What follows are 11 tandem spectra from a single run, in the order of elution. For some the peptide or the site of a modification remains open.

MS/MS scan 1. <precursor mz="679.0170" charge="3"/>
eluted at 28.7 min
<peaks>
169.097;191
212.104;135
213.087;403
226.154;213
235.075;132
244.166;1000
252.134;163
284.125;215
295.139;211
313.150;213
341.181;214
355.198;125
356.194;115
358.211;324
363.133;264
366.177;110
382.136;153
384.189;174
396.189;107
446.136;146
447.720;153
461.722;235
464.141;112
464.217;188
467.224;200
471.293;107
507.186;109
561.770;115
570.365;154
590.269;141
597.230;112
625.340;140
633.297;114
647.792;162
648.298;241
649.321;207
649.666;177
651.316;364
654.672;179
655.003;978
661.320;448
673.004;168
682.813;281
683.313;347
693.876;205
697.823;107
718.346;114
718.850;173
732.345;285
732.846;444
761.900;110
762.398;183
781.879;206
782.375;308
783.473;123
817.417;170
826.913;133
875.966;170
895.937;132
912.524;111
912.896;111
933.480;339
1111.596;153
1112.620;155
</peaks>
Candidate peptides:
1. APDVQHHHAQENVVINPK selected as M+2 - 99%
Explained intensity: 50% | Species: Ramazzottius varieornatus | Measured neutral mass: 2034.029 Da (M+2 peak)
Assignments:
169.097: b2
226.154: y2-H2O
244.166: y2
284.125: b3
341.181: y3-NH3
358.211: y3
384.189: b7-H2O 2+
461.722: b8 2+
471.293: y4
570.365: y5
648.298: b6
654.672: y17 3+
655.003: y17 3+ isotope
682.813: b12 2+
683.313: b12 2+ isotope
732.345: b13 2+
732.846: b13 2+ isotope
761.900: y13 2+
762.398: y13 2+ isotope
781.879: b14 2+
782.375: b14 2+ isotope
783.473: y7
817.417: y14-NH3 2+
912.524: y8
1111.596: y10

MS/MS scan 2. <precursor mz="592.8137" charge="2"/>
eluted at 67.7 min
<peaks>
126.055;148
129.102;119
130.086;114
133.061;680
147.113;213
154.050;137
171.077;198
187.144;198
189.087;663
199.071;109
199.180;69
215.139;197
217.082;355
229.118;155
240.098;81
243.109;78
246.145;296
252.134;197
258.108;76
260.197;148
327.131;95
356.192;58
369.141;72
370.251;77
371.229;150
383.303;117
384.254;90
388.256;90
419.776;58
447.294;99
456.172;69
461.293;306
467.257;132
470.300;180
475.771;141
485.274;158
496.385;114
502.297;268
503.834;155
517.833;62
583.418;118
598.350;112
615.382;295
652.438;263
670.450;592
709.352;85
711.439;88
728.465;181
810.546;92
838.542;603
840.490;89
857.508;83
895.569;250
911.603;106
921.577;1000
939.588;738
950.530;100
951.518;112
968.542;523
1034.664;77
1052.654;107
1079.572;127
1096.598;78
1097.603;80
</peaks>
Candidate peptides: unidentified
Measured neutral mass: 1183.613 Da

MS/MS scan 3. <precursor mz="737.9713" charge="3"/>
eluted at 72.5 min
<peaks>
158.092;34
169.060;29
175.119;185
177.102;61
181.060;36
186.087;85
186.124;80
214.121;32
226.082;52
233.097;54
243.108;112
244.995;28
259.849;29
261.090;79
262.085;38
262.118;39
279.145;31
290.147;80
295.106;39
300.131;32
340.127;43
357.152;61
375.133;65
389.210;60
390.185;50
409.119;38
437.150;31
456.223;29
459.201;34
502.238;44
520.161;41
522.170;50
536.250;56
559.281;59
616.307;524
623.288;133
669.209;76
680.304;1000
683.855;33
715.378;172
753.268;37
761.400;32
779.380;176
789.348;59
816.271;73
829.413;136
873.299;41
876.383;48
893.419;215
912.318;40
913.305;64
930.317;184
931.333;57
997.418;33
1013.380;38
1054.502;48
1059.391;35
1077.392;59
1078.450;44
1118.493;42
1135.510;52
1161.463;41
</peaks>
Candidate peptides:
1. MENMM(+31.99)FGGFGGQNVGSM(+15.99)VDR - 45%
2. MENM(+31.99)MFGGFGGQNVGSM(+15.99)VDR - 40%
Species: Ramazzottius varieornatus | Measured neutral mass: 2210.892 Da
Assignments for the leading candidate:
158.092: y1-NH3
175.119: y1
186.087: int GQ
186.124: int NV-CO
214.121: int NV
233.097: a2
243.108: int QN
261.090: b2
262.118: int FGG
290.147: y2
300.131: int GQN
357.152: int GGQN
375.133: b3
389.210: y3
390.185: y7 2+
409.119: int NMM(+31.99)
502.238: y9-H2O 2+
536.250: y4
559.281: y5-CH4SO
616.307: y6-CH4SO
623.288: y5
669.209: b5
680.304: y6
715.378: y7-CH4SO
779.380: y7
816.271: b6
829.413: y8-CH4SO
873.299: b7
876.383: y8-NH3
893.419: y8
912.318: b8-H2O
913.305: b8-NH3
930.317: b8
1059.391: b9-H2O
1077.392: b9
1118.493: y11-NH3
1135.510: y11

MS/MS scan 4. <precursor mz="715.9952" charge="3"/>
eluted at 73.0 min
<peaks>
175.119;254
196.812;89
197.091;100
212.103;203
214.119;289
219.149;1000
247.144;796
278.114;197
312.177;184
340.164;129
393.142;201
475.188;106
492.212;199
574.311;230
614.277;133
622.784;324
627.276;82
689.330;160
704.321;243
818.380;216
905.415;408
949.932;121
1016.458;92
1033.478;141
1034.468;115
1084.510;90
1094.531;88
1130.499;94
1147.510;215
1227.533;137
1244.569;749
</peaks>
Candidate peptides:
1. FVVNYDYPNQSEDYVHR selected as M+1 - 99%
Explained intensity: 91% | Species: Ramazzottius varieornatus | Measured neutral mass: 2144.964 Da (M+1 peak)
Assignments:
175.119: y1
212.103: int PN
214.119: int VN
219.149: a2
247.144: b2
278.114: int NY
312.177: y2
340.164: int PNQ
393.142: int NYD
492.212: int VNYD
574.311: y4
614.277: y10-NH3 2+
622.784: y10 2+
689.330: y5
704.321: y11 2+
818.380: y6
905.415: y7
949.932: y15 2+
1016.458: y8-NH3
1033.478: y8
1130.499: y9-NH3
1147.510: y9
1227.533: y10-NH3
1244.569: y10

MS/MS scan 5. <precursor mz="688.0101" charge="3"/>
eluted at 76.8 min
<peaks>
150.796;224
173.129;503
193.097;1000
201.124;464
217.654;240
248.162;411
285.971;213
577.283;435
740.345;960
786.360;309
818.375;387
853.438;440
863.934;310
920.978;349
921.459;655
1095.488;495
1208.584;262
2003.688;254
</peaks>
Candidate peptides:
1. GYNAGRPYSELLYVDDTK selected as M+1 - 90%
Explained intensity: 55% | Species: Ramazzottius varieornatus | Measured neutral mass: 2061.008 Da (M+1 peak)
Assignments:
193.097: a2
248.162: y2
577.283: y5
740.345: y6
853.438: y7
863.934: y15 2+
1095.488: b10
1208.584: b11

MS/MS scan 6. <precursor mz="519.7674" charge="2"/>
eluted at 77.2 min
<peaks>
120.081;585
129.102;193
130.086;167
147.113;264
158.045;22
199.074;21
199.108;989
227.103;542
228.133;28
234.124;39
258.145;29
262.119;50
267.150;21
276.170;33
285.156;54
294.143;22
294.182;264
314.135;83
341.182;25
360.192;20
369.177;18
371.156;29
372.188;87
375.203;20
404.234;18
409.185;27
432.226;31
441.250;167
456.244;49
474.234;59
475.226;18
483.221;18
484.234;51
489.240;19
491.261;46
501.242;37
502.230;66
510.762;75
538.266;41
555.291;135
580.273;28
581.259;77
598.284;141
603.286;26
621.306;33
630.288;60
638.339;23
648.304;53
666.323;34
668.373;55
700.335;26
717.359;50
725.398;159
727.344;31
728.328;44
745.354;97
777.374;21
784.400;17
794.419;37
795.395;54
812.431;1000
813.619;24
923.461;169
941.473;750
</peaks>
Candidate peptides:
1. PESGLNFFK - 99%
Explained intensity: 88% | Species: Ramazzottius varieornatus | Measured neutral mass: 1037.520 Da
Assignments:
120.081: Imm-F
129.102: y1-H2O
130.086: y1-NH3
147.113: y1
199.108: a2
227.103: b2
228.133: int LN
234.124: int NF-CO
258.145: int SGL
262.119: int NF
276.170: y2-H2O
285.156: int GLN
294.182: y2
314.135: b3
371.156: b4
372.188: int SGLN
375.203: int LNF
409.185: int NFF
432.226: int GLNF
441.250: y3
510.762: precursor-H2O 2+
538.266: y4-NH3
555.291: y4
580.273: b6-H2O
581.259: b6-NH3
598.284: b6
668.373: y5
717.359: a7
725.398: y6
727.344: b7-H2O
728.328: b7-NH3
745.354: b7
794.419: y7-H2O
812.431: y7
923.461: y8-H2O
941.473: y8

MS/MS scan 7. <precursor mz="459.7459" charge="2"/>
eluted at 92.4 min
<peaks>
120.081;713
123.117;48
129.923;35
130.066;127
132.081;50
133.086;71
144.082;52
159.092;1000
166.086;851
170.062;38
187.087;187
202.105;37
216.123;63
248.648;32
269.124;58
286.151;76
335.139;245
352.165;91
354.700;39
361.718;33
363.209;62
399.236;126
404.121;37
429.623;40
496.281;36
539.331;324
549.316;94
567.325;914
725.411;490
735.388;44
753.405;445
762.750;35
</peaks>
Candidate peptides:
1. ERLPAWF - 98%
Explained intensity: 81% | Species: Ramazzottius varieornatus | Measured neutral mass: 917.477 Da | Specificity: one end was not made by the enzyme
Assignments:
120.081: Imm-F
159.092: Imm-W
166.086: y1
248.648: b4 2+
269.124: b2-NH3
286.151: b2
352.165: y2
399.236: b3
539.331: a5
549.316: b5-H2O
567.325: b5
725.411: a6
735.388: b6-H2O
753.405: b6

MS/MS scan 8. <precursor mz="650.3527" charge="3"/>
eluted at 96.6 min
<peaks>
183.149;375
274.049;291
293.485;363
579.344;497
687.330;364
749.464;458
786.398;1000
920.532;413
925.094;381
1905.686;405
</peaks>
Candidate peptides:
1. KADSIDGVIEGNGILAFTK selected as M+1 - 90%
Explained intensity: 60% | Species: Ramazzottius varieornatus | Measured neutral mass: 1948.036 Da (M+1 peak)
Assignments:
579.344: y5
687.330: b7
749.464: y7
786.398: b8
920.532: y9

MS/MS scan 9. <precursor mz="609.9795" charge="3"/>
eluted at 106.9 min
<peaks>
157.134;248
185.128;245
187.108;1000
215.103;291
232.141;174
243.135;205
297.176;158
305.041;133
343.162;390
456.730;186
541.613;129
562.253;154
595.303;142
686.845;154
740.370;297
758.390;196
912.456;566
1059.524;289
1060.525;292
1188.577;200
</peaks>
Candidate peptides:
1. DVQLALEFAT(-18.01)PVNTDGR - 60%
2. DVQLALEFATPVNT(-18.01)DGR - 15%
3. DVQLALEFATPVNTD(-18.01)GR - 5%
Measured neutral mass: 1826.917 Da
Assignments for the leading candidate:
157.134: int LA-CO
185.128: int LA
187.108: a2
215.103: b2
232.141: y2
243.135: int LE
343.162: b3
456.730: y9 2+
562.253: y5
686.845: y13 2+
740.370: y7-H2O
758.390: y7
912.456: y9
1059.524: y10
1060.525: y10 isotope
1188.577: y11

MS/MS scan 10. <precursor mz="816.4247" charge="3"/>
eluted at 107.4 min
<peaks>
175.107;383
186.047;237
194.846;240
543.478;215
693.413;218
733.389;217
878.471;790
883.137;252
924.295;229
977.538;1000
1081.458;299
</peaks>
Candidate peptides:
1. KGPAPANLEVPVYEFTDSGTVVVG selected as M+1 - 60%
Measured neutral mass: 2446.252 Da (M+1 peak)
Assignments:
175.107: y2
733.389: b14 2+
878.471: b9
977.538: b10

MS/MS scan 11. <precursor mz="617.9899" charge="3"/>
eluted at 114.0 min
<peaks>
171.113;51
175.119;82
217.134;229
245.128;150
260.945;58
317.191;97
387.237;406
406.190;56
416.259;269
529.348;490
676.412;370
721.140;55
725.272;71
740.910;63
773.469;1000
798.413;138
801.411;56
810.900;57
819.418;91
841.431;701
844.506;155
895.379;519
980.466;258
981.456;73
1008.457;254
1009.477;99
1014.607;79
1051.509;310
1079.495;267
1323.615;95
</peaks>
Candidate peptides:
1. GLSDDNTLGIAPFIVAAR plus a sodium ion in place of a proton (+21.982 Da), site not determined - 90%
Species: Ramazzottius varieornatus | Measured neutral mass: 1850.948 Da
Assignments:
171.113: b2
175.119: y1
217.134: int PF-CO
245.128: int PF
317.191: y3
387.237: y7 2+
416.259: y4
529.348: y5
676.412: y6
725.272: b7
773.469: y7
841.431: y16 2+
844.506: y8
895.379: b9
980.466: a10
1008.457: b10
1014.607: y10
1051.509: a11
1079.495: b11
1323.615: b13

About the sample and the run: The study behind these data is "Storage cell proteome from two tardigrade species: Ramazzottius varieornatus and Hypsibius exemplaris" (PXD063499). Species in the dataset: Ramazzottius varieornatus and Hypsibius exemplaris. Two tardigrade species with different desiccation tolerance were compared by proteomics of their isolated storage cells, aiming to identify protein differences that could explain the tolerance disparity. Storage cells were isolated from starved adult animals of each species. The peptides come from proteins digested with trypsin. Which instrument and fragmentation? Orbitrap Exploris 480 and HCD.